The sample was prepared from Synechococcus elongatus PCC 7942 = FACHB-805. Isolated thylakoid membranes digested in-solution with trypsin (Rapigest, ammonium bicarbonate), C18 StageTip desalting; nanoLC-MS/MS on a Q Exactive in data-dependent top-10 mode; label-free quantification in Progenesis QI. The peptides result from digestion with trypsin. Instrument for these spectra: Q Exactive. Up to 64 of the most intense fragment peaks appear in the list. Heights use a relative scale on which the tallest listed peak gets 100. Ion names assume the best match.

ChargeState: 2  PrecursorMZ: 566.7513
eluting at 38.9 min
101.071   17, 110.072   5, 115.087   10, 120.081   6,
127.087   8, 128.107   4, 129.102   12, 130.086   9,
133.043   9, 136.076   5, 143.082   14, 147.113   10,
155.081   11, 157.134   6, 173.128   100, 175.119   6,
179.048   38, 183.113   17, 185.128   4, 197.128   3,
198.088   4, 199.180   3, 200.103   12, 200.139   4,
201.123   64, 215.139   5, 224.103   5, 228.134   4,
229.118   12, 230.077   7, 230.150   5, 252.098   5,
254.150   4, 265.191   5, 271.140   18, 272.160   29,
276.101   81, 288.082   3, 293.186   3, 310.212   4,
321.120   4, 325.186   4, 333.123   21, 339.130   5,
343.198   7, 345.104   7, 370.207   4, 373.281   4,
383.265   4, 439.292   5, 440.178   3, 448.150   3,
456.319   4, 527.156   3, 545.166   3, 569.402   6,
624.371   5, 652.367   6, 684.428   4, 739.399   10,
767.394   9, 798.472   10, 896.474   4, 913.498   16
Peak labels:
immonium Q	101.07
internal AA-CO	115.09
internal GP-CO	127.09
immonium C(cam)	133.04
internal AA	143.08
internal GP	155.08
internal IA-CO	157.13
a2	173.13
y1	179.05
b2-H2O	183.11
internal IA	185.13
internal AQ	200.10
internal QV-CO	200.14
b2	201.12
internal QV	228.13
b3-H2O	254.15
internal AAQ	271.14
b3	272.16
y2	276.10
internal DDG	288.08
b4-H2O	325.19
y3	333.12
b4	343.20
internal AAQV	370.21
y4	448.15
y5-H2O	545.17
Hits:
#1 SIAAQVDDGPC[+57.0215] - 99%
Modifications: carbamidomethylation on C11
Precursor error: +1.2 ppm
Matched intensity: 69%
Bond coverage: 7 of 10
Measured neutral mass: 1131.488 Da
Peptide ends: one end was not made by the enzyme
Stretches of unproven order: S1-I2, Q5-D7